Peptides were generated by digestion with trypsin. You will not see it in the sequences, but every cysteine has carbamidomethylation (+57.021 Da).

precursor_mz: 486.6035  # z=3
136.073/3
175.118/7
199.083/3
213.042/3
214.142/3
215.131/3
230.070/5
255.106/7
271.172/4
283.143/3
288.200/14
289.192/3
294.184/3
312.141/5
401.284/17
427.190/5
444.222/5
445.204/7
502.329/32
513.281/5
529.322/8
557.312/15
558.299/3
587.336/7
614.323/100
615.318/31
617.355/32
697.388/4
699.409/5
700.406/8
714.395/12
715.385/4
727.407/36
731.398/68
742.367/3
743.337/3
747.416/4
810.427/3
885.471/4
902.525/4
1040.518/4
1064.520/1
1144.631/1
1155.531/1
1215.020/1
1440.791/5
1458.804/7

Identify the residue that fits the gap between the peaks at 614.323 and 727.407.
The two peaks differ by 113.084; this matches leucine or isoleucine (L/I), residue mass 113.084.

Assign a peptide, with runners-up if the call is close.
DRATLGINDTLIR, 99%

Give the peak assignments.
mz,ion
175.118,y1
255.106,b2-NH3
271.172,y2-NH3
288.200,y2
401.284,y3
427.190,b4-NH3
444.222,b4
502.329,y4
557.312,b5
614.323,b6
617.355,y5
699.409,a7
727.407,b7
731.398,y6

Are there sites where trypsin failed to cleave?
1 skipped, after R2.

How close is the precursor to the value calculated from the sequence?
Using the theoretical m/z of 486.6072, one obtains an error of -7.6 ppm.